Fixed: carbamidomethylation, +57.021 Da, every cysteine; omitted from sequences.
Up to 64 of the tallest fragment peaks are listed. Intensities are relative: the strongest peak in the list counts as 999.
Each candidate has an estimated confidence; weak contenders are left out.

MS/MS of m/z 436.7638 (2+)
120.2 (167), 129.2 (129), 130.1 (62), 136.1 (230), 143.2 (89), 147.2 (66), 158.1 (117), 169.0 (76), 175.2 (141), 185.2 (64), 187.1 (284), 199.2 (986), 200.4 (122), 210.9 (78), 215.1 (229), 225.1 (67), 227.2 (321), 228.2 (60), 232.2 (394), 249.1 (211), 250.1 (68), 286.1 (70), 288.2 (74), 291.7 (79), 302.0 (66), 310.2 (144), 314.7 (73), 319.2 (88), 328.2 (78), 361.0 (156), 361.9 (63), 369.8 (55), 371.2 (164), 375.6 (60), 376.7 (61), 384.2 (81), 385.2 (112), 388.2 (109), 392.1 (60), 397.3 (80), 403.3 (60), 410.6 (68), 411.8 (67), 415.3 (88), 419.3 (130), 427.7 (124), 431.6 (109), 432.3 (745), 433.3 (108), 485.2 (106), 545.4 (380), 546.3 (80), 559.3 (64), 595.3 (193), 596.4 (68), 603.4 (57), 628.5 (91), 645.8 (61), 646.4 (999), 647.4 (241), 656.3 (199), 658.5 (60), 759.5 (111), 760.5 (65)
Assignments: y1 (175.2), y2 (232.2), y4 (432.3), y5 (545.4), y6 (646.4), y7 (759.5), b2 (227.2), b3 (328.2), y1-NH3 (158.1), y2-NH3 (215.1), b3-H2O (310.2), a2 (199.2), p-H2O^2 (427.7), y4 M+1 (433.3), y5 M+1 (546.3), y6 M+1 (647.4), y7 M+1 (760.5)
Likeliest peptide: LLTLAEGR
Probability: 99%
Modified residues: none | Monoisotopic mass: 871.5127 Da | Precursor mass error: +0.4 ppm | Matched intensity: 53% | Observed mass: 871.513 Da

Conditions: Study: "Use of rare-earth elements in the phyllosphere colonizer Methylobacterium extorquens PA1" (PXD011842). The sample was taken from Methylorubrum extorquens PA1. Sample details: strain: PA1; material: bacterial cells; setting: in planta (Arabidopsis thaliana phyllosphere). Cleaved with trypsin. The instrument in this experiment was Orbitrap Fusion; ions were fragmented by HCD. Low-resolution MS/MS; allow 0.5 m/z on fragment masses.